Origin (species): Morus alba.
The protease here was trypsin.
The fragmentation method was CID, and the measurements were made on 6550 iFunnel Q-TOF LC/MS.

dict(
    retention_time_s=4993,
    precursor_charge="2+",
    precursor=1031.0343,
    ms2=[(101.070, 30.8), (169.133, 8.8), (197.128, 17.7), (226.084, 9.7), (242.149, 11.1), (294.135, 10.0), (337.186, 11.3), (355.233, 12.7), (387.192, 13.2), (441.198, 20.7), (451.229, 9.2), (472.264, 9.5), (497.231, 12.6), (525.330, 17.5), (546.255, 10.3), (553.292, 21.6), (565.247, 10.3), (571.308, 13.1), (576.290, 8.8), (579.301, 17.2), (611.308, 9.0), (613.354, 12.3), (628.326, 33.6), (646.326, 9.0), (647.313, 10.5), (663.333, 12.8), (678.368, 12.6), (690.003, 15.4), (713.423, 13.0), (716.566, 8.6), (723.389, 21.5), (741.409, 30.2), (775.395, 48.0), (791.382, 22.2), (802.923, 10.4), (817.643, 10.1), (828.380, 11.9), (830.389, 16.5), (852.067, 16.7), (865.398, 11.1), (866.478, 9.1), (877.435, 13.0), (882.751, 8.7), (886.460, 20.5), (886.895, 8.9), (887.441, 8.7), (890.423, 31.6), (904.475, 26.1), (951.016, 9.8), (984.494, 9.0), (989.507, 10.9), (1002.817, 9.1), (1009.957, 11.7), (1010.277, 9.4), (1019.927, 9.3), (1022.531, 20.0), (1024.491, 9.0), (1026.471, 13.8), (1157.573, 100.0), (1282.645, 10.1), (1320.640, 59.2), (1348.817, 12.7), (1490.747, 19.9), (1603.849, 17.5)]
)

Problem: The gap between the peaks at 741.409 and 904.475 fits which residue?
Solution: The gap equals 163.066 and corresponds to tyrosine (Y), which has a residue mass of 163.063.

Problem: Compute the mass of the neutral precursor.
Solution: The value is 2060.054 Da, the product of (m/z − 1.00728) and 2.

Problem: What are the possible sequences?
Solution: QISELGIYPAVDPLDSTSR (prob. 0.99)

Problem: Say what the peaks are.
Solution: y(5) = 565.247, y(7) +PL = 775.395, y(8) +D = 890.423, y(9) +V = 989.507, y(11) +PA = 1157.573, y(11) 2+ = 579.301, y(12) +Y = 1320.640, y(14) +GI = 1490.747, y(15) +L = 1603.849, b(2) +QI = 242.149, b(5) +SEL = 571.308, b(6) +G = 628.326, b(7) +I = 741.409, b(8) +Y = 904.475, b(4)-NH3 = 441.198, b(5)-H2O = 553.292, b(6)-NH3 = 611.308, b(8)-H2O = 886.460, b(8)-NH3 = 887.441, b(9)-NH3 = 984.494, a(1) = 101.070, a(7) = 713.423, precursor-NH3 2+ = 1022.531